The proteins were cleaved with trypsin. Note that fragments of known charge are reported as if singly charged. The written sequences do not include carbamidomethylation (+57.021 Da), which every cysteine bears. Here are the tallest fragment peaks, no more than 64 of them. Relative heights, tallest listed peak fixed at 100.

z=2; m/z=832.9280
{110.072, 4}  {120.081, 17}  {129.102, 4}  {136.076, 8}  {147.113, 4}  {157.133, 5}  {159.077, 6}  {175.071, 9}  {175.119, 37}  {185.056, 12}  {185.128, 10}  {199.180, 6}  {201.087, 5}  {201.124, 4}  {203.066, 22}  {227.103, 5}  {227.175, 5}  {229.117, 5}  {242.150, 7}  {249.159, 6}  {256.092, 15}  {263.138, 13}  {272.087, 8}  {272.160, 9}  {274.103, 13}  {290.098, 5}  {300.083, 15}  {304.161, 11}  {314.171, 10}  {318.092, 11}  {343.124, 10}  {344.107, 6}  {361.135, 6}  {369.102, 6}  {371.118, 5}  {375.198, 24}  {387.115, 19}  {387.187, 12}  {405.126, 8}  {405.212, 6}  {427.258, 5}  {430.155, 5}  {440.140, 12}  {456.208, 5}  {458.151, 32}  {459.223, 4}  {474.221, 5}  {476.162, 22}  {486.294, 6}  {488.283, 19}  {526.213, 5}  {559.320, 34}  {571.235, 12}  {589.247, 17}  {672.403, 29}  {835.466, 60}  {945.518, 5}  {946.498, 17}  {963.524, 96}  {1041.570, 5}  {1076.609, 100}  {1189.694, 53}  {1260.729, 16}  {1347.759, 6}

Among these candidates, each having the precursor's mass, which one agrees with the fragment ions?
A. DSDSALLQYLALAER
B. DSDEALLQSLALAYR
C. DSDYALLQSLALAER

A: DSDSALLQYLALAER. Series b and y, matched ions: 17 for A, 4 for B and 9 for C.

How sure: 99%
Peak identities: {"y1": 175.12, "y2": 304.16, "y3": 375.20, "y4": 488.28, "y5": 559.32, "y6": 672.40, "y7": 835.47, "y8": 963.52, "y9": 1076.61, "y10": 1189.69, "y11": 1260.73, "y12": 1347.76, "b2": 203.07, "b3": 318.09, "b4": 405.13, "b5": 476.16, "b6": 589.25, "y8-18": 945.52, "y8-17": 946.50, "b2-18": 185.06, "b3-18": 300.08, "b4-18": 387.12, "b5-18": 458.15, "b6-18": 571.24, "a2": 175.07, "a3": 290.10, "internal AL-28": 157.13, "internal SA": 159.08, "internal AL": 185.13, "internal LL-28": 199.18, "internal AE": 201.09, "internal LL": 227.18, "internal LQ": 242.15, "internal DSA-18": 256.09, "internal SAL": 272.16, "internal DSA": 274.10, "internal LAE": 314.17, "internal SDSA": 361.14, "internal DSAL": 387.19, "internal LQY": 405.21, "imm. Y": 136.08}